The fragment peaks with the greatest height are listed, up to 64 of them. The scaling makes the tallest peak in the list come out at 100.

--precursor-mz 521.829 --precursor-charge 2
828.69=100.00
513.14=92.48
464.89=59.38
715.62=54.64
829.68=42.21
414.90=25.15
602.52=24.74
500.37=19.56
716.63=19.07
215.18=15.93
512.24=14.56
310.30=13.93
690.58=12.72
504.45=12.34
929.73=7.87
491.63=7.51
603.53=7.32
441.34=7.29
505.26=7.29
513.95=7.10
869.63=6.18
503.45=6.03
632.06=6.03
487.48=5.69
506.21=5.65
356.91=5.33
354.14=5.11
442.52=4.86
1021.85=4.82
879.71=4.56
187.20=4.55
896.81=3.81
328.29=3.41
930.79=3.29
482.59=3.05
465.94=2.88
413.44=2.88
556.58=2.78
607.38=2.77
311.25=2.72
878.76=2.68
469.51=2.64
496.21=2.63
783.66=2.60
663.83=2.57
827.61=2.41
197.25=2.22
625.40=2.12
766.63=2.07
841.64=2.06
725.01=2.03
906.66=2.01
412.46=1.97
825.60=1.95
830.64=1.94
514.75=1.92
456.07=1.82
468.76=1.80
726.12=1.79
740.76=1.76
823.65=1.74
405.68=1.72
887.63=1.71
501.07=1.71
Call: LTIIDNLLK (99%)
Explained intensity: 66%
Cleavages seen: 7 of 8
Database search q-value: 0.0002
Protein: ACT domain-containing protein (SELMODRAFT_101399, D8RTC8)
Protein's organism: Selaginella moellendorffii
Fragment assignments:
- 187.20: a2
- 197.25: b2-H2O
- 215.18: b2
- 310.30: b3-H2O
- 328.29: b3
- 413.44: a4
- 414.90: y7++
- 441.34: b4
- 469.51: y4-H2O
- 487.48: y4
- 513.14: parent-H2O++
- 556.58: b5
- 602.52: y5
- 603.53: y5 isotope
- 715.62: y6
- 716.63: y6 isotope
- 766.63: b7-NH3
- 783.66: b7
- 828.69: y7
- 829.68: y7 isotope
- 878.76: b8-H2O
- 879.71: b8-NH3
- 896.81: b8
- 929.73: y8
- 930.79: y8 isotope

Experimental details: This sample is of Selaginella moellendorffii origin. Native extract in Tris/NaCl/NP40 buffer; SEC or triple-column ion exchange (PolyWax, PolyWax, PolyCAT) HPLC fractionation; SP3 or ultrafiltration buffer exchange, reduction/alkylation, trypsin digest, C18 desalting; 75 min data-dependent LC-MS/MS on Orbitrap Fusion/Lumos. Sample conditions: run type: fraction series; material: green tissue; extract: native protein extract, size exclusion chromatography; fraction: SEC fraction 12. enzyme=trypsin. Instrument for these spectra: Orbitrap Fusion Lumos. Fragment masses are of low resolution, good to about 0.5 m/z.